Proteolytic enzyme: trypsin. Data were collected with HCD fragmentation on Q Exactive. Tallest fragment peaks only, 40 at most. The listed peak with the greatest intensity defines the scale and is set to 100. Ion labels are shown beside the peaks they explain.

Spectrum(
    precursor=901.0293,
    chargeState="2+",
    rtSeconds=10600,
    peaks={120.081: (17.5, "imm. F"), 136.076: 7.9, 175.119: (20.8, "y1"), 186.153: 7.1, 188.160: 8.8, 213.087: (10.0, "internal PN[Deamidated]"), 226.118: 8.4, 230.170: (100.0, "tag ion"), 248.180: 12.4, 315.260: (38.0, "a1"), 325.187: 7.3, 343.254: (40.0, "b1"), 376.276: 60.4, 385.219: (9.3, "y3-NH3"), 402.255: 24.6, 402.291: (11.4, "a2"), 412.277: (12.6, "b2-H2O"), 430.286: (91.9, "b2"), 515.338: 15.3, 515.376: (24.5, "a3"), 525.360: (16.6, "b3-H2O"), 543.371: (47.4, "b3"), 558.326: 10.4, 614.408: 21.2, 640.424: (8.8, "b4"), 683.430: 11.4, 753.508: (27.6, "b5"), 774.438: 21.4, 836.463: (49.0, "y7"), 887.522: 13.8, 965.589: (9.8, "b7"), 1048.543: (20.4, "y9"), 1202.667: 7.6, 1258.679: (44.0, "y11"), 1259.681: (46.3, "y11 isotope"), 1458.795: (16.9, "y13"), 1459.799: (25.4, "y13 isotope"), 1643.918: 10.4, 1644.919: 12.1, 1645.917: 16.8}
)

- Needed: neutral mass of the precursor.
  From (m/z − 1.00728) × 2 we get 1800.044 Da.

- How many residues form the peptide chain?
  Its length is 14 residues.

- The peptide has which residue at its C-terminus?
  R, that is, arginine.

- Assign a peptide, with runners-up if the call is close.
    [TMT6plex]-ISLPLPN[Deamidated]FSSLNLR | very likely, 90%

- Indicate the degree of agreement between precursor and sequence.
  Using the theoretical m/z of 901.0247, one obtains an error of +5.1 ppm.

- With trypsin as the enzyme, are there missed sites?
  Zero.